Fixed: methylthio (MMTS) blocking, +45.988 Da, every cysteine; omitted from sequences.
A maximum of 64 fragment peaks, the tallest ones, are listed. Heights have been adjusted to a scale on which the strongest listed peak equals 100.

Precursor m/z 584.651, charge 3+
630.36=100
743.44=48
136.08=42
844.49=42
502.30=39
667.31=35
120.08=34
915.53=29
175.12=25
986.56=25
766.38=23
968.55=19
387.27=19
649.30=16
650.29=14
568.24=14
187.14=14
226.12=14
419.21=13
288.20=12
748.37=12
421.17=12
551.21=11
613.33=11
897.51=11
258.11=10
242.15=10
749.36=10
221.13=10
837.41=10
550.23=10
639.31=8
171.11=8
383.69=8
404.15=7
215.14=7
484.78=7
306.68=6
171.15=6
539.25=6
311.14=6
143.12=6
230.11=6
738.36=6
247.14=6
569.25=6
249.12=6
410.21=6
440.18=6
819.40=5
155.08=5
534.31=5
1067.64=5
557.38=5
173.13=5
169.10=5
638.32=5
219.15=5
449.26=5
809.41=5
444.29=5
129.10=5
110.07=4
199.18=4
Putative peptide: QEYFVVAATLQDVIR
Conf.: near certain, 99%
Modifications: none; Elemental formula: C80H126N20O24; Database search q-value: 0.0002; From protein: Glycogen phosphorylase, liver form (Pygl, P09811); Taxon: Rattus norvegicus; Observed mass: 1750.931 Da; Order not fixed by the main ion series: Q1-E2
Assignments:
m/z 175.12: y1
m/z 288.20: y2
m/z 387.27: y3
m/z 502.30: y4
m/z 630.36: y5
m/z 743.44: y6
m/z 844.49: y7
m/z 915.53: y8
m/z 986.56: y9
m/z 258.11: b2
m/z 421.17: b3
m/z 568.24: b4
m/z 667.31: b5
m/z 766.38: b6
m/z 837.41: b7
m/z 613.33: y5-NH3
m/z 306.68: y5-H2O++
m/z 897.51: y8-H2O
m/z 449.26: y8-H2O++
m/z 968.55: y9-H2O
m/z 484.78: y9-H2O++
m/z 534.31: y10-H2O++
m/z 404.15: b3-NH3
m/z 550.23: b4-H2O
m/z 551.21: b4-NH3
m/z 649.30: b5-H2O
m/z 650.29: b5-NH3
m/z 748.37: b6-H2O
m/z 819.40: b7-H2O
m/z 230.11: a2
m/z 639.31: a5
m/z 143.12: int(VA-CO)
m/z 171.11: int(VA)
m/z 187.14: int(TL-CO)
m/z 215.14: int(TL)
m/z 219.15: int(FV-CO)
m/z 242.15: int(LQ)
m/z 247.14: int(FV)
m/z 311.14: int(YF)
m/z 410.21: int(YFV)
m/z 440.18: int(EYF)
m/z 539.25: int(EYFV)
m/z 120.08: immonium F
m/z 136.08: immonium Y

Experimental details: Origin (species): Rattus norvegicus. enzyme=trypsin. Precursors were fragmented using HCD; instrument: Orbitrap Exploris 480.